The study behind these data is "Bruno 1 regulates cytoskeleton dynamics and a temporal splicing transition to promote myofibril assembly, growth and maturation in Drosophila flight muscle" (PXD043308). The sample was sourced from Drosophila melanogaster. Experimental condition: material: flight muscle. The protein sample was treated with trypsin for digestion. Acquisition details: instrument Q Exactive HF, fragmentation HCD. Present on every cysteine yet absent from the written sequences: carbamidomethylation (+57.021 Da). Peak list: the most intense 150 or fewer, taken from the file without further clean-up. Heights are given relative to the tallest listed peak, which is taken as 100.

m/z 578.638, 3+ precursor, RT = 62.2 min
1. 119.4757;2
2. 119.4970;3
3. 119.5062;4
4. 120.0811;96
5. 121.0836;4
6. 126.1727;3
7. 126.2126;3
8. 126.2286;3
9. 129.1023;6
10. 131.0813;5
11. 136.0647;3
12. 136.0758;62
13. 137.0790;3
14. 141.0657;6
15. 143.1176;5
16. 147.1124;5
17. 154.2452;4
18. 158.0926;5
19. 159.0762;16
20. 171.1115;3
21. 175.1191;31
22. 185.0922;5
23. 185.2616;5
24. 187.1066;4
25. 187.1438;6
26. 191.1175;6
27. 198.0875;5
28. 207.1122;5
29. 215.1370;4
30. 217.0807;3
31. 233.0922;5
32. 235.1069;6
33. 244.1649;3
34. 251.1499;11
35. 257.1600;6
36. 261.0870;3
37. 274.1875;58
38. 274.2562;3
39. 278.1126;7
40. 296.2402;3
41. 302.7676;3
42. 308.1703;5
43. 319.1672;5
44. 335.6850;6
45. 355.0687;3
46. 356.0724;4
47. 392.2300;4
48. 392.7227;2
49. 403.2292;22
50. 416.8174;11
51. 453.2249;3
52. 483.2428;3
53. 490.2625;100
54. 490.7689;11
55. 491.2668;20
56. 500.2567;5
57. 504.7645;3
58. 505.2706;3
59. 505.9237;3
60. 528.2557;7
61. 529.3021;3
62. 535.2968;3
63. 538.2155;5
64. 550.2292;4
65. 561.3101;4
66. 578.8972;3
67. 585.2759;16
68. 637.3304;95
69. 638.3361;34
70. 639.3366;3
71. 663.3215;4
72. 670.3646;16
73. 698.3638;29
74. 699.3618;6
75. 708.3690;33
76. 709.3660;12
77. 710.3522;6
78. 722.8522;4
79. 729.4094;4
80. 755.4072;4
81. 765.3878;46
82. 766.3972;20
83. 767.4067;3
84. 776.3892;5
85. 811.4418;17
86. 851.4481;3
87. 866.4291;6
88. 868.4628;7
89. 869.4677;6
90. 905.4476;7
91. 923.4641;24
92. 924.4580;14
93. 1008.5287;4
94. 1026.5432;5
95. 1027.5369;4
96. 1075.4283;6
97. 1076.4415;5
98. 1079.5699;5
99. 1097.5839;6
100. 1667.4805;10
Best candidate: YNLHGLLGTGAFSEVR (confident)
Intensity explained: 80%; Backbone bonds with an ion: 13 of 15; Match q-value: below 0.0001
Peak annotations: y4 490.2625, imm. F 120.0811, y5 637.3304, imm. Y 136.0758, y2 274.1875, y7 765.3878, y5 13C 638.3361, y6 708.3690, y1 175.1191, b6 698.3638, y9 923.4641, y3 403.2292, y7 13C 766.3972, y4 13C 491.2668, b7 811.4418, int. GT 159.0762, a6 670.3646, b5 585.2759, y6 13C 709.3660, int. LH 251.1499, b2 278.1126, y9-H2O 905.4476, b8 868.4628, b4 528.2557, b6 13C 699.3618, b11 1097.5839, y8 866.4291, b8 13C 869.4677, y2-NH3 257.1600, int. GT-H2O 141.0657, int. FS 235.1069, b11-H2O 1079.5699, int. LHG 308.1703, y5++ 319.1672, int. FS-CO 207.1122, y1-NH3 158.0926, int. GL-CO 143.1176, b10 1026.5432, int. GT-CO 131.0813, b10-H2O 1008.5287, imm. F 13C 121.0836, y9-H2O++ 453.2249, b10-H2O++ 504.7645, y5 13C2 639.3366, int. GL 171.1115, y7 13C2 767.4067, b2-NH3 261.0870, int. SE 217.0807, b10-H2O++ 13C 505.2706, b8-NH3 851.4481, imm. Y 13C 137.0790